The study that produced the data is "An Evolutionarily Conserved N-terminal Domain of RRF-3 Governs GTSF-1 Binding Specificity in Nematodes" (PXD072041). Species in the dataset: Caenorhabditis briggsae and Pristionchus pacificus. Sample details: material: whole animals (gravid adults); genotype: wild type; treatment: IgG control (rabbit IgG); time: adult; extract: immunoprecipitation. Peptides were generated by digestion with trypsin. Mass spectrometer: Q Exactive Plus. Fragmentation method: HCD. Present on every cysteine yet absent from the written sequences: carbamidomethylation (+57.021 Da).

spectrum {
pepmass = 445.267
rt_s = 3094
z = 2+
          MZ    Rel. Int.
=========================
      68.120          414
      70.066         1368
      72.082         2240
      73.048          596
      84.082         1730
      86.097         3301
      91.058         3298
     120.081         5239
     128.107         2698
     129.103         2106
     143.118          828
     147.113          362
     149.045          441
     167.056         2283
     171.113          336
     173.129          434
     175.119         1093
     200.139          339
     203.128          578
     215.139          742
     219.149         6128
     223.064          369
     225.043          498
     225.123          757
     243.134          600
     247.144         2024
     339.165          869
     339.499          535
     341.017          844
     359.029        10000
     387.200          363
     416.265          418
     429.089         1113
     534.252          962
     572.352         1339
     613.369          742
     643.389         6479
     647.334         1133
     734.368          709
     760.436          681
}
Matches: {"FVAGVIQR": "highly likely, 95%"}
Monoisotopic mass: 888.5181 Da
Intensity explained: 44%
Bonds covered: 4 of 7
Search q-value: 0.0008
Order not fixed by the main ion series: F1-V2, G4-V5, I6-Q7
Fragment ions: y6 = 643.39 | a2 = 219.15 | F immonium = 120.08 | L/I immonium = 86.10 | V immonium = 72.08 | b2 = 247.14 | y5 = 572.35 | y1 = 175.12 | int. VA-CO = 143.12 | y3 = 416.27 | int. VA = 171.11